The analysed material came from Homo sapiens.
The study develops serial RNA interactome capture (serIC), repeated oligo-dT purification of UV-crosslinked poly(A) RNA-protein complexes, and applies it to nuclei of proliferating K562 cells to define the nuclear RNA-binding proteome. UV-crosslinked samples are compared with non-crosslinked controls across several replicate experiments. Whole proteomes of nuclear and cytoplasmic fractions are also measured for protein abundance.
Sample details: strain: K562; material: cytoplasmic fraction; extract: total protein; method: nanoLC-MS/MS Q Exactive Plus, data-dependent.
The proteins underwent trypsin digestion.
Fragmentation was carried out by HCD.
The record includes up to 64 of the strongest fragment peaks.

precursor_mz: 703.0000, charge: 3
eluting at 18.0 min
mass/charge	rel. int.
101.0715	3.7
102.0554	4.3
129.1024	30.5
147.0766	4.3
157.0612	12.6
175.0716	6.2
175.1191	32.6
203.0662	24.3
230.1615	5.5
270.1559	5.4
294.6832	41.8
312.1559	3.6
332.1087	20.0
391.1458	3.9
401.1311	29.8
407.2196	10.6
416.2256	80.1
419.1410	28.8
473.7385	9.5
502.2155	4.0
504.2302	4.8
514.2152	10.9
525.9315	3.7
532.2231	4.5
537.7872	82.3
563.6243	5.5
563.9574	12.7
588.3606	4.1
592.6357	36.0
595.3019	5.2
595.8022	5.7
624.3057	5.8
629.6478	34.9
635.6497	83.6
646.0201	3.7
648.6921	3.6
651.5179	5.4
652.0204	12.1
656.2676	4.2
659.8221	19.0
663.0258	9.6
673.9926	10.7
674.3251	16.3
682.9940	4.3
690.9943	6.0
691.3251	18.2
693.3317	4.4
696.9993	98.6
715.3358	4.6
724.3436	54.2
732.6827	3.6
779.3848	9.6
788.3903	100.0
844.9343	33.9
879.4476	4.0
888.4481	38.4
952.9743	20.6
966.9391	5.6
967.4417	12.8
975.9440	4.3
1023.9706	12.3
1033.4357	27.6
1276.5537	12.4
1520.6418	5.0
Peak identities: immonium Q 101.0715 | immonium E 102.0554 | a2 175.0716 | y1 175.1191 | b2 203.0662 | y3^2+ 230.1615 | y4^2+ 294.6832 | b3 332.1087 | a4 391.1458 | b4-H2O 401.1311 | y6-H2O^2+ 407.2196 | y6^2+ 416.2256 | b4 419.1410 | y7^2+ 473.7385 | internal KEED 502.2155 | a5 504.2302 | b5-H2O 514.2152 | b5 532.2231 | y8^2+ 537.7872 | y4 588.3606 | y14^3+ 592.6357 | y9^2+ 595.3019 | y9^2+ iso1 595.8022 | y15^3+ 635.6497 | y10^2+ 659.8221 | y16^3+ 673.9926 | y16^3+ iso1 674.3251 | precursor-H2O^3+ 696.9993 | y11-H2O^2+ 715.3358 | y11^2+ 724.3436 | y12-H2O^2+ 779.3848 | y12^2+ 788.3903 | y13^2+ 844.9343 | y14-H2O^2+ 879.4476 | y14^2+ 888.4481 | y15^2+ 952.9743 | b16^2+ 966.9391 | b16^2+ iso1 967.4417 | b9 1033.4357 | b11 1276.5537
Peptide: SDESIKEEDKDQDEKRR
Estimated confidence: high, 99%
Also possible: -
PTMs: none | Precursor error: -2.1 ppm | Protein match: DNA (cytosine-5)-methyltransferase 1 (DNMT1, P26358) | Residues: 189-205 | Organism: Homo sapiens | Stretches of unproven order: Q12-D13, K15-R16